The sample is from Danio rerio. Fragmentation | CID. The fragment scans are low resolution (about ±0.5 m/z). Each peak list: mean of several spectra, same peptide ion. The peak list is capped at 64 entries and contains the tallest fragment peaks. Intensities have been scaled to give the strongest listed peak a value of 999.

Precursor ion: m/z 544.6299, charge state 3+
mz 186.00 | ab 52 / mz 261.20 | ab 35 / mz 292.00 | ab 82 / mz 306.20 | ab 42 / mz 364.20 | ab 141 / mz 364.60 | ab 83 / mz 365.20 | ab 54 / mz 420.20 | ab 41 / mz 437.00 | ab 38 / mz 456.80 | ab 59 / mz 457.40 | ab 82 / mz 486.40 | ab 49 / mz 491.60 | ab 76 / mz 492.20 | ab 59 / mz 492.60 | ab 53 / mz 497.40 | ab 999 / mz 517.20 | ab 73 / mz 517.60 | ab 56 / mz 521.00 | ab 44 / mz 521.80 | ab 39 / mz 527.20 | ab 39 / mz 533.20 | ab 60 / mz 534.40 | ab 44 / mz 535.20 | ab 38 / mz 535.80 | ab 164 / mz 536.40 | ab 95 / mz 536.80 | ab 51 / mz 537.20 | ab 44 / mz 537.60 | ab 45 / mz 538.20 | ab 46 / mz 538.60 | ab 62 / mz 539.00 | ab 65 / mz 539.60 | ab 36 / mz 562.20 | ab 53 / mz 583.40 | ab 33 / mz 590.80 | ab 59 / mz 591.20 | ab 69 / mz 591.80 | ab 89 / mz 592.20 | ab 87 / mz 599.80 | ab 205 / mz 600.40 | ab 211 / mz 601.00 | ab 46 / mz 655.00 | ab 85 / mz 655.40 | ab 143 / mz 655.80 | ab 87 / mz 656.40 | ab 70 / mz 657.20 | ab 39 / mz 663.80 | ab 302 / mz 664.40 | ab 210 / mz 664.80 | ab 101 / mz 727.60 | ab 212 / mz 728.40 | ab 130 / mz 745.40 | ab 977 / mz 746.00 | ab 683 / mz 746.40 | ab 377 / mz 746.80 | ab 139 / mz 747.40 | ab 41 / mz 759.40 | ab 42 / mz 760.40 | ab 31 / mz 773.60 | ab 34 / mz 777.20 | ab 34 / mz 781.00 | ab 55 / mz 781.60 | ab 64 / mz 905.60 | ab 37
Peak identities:
m/z 517.20: y5
m/z 727.60: y7
m/z 364.20: y7 2+
m/z 456.80: y9 2+
m/z 535.80: y11 2+
m/z 599.80: y12 2+
m/z 663.80: y13 2+
m/z 745.40: y14 2+
m/z 497.40: y14 3+
m/z 781.00: y15 2+
m/z 306.20: b3
m/z 562.20: b5
m/z 655.00: y13-H2O 2+
m/z 728.40: y7 13C
ID: AAYQQSAGKPLADALK (confidence 99%)
Chemical formula: C72H118N20O23 | Monoisotopic mass: 1630.8679 Da | Matched intensity: 45% | Residues the ladder does not order: S6-A7, G8-K9, P10-L11, A12-K16